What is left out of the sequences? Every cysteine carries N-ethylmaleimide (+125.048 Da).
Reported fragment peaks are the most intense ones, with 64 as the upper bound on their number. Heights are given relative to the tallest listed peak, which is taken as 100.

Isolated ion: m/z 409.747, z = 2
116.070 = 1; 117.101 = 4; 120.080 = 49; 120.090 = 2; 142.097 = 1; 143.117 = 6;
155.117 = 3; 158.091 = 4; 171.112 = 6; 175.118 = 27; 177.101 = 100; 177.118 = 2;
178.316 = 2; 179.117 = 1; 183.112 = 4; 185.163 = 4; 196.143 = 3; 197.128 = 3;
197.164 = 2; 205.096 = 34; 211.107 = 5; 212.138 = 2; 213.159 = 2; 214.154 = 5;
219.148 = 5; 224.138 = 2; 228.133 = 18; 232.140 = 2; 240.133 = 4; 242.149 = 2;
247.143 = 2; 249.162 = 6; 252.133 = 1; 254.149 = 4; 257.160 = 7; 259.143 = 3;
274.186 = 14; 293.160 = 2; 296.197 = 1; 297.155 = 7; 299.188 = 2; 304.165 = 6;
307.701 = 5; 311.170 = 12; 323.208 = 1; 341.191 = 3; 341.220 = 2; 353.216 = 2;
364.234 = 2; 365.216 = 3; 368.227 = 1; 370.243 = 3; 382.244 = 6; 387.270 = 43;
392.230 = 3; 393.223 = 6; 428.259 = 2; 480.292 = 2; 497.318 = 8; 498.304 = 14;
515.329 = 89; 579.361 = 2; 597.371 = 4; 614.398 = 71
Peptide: GFVQIVR, high
Chemical formula: C38H63N11O9
Calculated monoisotopic mass: 817.4810 Da
Backbone bonds with an ion: 5 of 6
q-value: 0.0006
Peak labels: 175.118 = y1; 274.186 = y2; 387.270 = y3; 515.329 = y4; 614.398 = y5; 307.701 = y5++; 205.096 = b2; 304.165 = b3; 158.091 = y1-NH3; 257.160 = y2-NH3; 370.243 = y3-NH3; 497.318 = y4-H2O; 498.304 = y4-NH3; 597.371 = y5-NH3; 299.188 = y5-NH3++; 177.101 = a2; 185.163 = IV-CO internal; 213.159 = IV internal; 214.154 = QI-CO internal; 219.148 = FV-CO internal; 228.133 = VQ internal; 242.149 = QI internal; 247.143 = FV internal; 341.220 = VQI internal; 120.080 = imm(F)

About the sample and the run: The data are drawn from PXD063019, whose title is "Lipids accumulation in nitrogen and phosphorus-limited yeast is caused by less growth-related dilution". Species in the dataset: Yarrowia lipolytica and Rhodotorula toruloides. Sample conditions: strain: IFO0880; material: cells; method: label-free data-dependent acquisition, Orbitrap Fusion Lumos. Proteins were subjected to digestion with trypsin. Fragment ions were generated by HCD.